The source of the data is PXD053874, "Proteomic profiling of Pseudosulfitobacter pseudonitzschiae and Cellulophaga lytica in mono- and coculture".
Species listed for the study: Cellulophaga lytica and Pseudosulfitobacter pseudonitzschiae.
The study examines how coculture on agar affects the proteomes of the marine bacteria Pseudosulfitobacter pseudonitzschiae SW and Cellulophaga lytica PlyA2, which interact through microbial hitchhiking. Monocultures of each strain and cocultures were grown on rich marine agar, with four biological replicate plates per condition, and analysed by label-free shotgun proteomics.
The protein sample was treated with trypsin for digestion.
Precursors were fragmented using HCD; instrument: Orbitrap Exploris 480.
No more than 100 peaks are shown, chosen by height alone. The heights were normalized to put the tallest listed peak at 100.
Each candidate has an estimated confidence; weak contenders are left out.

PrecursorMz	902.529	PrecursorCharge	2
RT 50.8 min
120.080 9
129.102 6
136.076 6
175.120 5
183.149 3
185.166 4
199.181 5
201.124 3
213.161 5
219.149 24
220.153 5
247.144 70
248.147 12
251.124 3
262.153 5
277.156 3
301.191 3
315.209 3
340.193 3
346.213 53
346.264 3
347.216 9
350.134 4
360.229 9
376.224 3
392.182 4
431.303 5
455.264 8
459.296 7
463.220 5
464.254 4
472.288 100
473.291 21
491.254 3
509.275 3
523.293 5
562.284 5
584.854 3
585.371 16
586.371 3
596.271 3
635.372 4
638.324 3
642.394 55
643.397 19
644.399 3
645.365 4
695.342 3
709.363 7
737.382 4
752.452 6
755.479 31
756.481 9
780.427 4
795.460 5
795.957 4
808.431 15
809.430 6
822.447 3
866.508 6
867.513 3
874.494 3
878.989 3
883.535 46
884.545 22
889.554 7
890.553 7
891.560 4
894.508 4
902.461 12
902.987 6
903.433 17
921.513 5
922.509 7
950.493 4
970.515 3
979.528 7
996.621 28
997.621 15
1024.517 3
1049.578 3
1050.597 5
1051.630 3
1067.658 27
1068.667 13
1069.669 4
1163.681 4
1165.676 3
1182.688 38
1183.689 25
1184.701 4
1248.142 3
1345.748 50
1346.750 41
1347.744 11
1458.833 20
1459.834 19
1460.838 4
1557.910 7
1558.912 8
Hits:
#1 VFVIYDAIQLGIPLSR [highly likely]
Mods: none
Formula: C86H138N20O22
Monoisotopic mass: 1803.0295 Da
Matched intensity: 83%
Bond coverage: 13 of 15
Measured neutral mass: 1803.043 Da
Residues the ladder does not order: V1-F2, P13-L14
Labelled peaks: 472.288 y4, 247.144 b2, 642.394 y6, 346.213 b3, 1345.748 y12, 883.535 y8, 1346.750 y12 iso1, 1182.688 y11, 755.479 y7, 996.621 y9, 1067.658 y10, 1183.689 y11 iso1, 219.149 a2, 884.545 y8 iso1, 473.291 y4 iso1, 1458.833 y13, 643.397 y6 iso1, 1459.834 y13 iso1, 585.371 y5, 808.431 b7, 997.621 y9 iso1, 1068.667 y10 iso1, 248.147 b2 iso1, 1347.744 y12 iso2, 347.216 b3 iso1, 120.080 immonium F, 360.229 FVI internal, 756.481 y7 iso1, 1558.912 y14 iso1, 455.264 y4-NH3, 459.296 b4, 1557.910 y14, 136.076 immonium Y, 809.430 b7 iso1, 866.508 y8-NH3, 175.120 y1, 523.293 FVIY internal, 431.303 a4, 220.153 a2 iso1, 463.220 IYDA internal, 921.513 b8, 262.153 y2, 213.161 VI internal, 737.382 b6, 350.134 YDA internal, 185.166 VI-CO internal, 392.182 IYD internal, 1184.701 y11 iso2, 780.427 a7, 1069.669 y10 iso2, 1460.838 y13 iso2, 1049.578 b9, 201.124 LS internal, 586.371 y5 iso1, 277.156 IY internal, 644.399 y6 iso2, 376.224 VIY internal, 867.513 y8-NH3 iso1, 491.254 VIYD internal